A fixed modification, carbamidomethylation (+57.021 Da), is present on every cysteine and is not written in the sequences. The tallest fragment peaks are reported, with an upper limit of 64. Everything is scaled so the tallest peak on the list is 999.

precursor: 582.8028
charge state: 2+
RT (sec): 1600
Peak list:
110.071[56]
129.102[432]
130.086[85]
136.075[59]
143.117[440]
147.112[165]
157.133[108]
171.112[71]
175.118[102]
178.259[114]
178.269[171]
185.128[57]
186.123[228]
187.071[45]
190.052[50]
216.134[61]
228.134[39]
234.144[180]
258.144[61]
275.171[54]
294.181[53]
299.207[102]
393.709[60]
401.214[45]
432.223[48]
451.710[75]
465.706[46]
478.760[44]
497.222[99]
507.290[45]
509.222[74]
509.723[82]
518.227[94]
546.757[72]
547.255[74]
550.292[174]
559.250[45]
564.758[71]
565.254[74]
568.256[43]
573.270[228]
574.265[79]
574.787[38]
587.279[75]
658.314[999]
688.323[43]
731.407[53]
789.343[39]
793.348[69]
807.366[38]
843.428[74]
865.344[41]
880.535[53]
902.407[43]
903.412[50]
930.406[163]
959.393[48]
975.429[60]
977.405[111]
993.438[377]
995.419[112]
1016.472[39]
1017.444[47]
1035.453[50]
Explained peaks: y_5 at 658.314; int(LGK) at 299.207; y_1 at 175.118; y_7 at 843.428; y_6²⁺ at 393.709; a_3 at 294.181; y_3 at 432.223; b_5 at 507.290; y_8²⁺ at 478.760
Sequence: [Gln->pyro-Glu]-QPLGKPEQER
Probability: 0.99
Modified residues: cyclisation to pyroglutamate on the N-terminus
Chemical formula: C50H81N15O17
Calculated monoisotopic mass: 1163.5935 Da
Explained intensity: 22%
Cleavages seen: 6 of 9
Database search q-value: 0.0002
Protein match: Zinc finger piccolo-type domain-containing protein (A0A8I5N092)
Position in protein: 35-44
Precursor neutral mass: 1163.591 Da
Residues whose order the peaks leave open: Q1-P2, P6-E7, Q8-E9

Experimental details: Recorded for this sample: organism: Papio (baboon). Proteins were cut into peptides with trypsin. Measured on Orbitrap Fusion Lumos (HCD).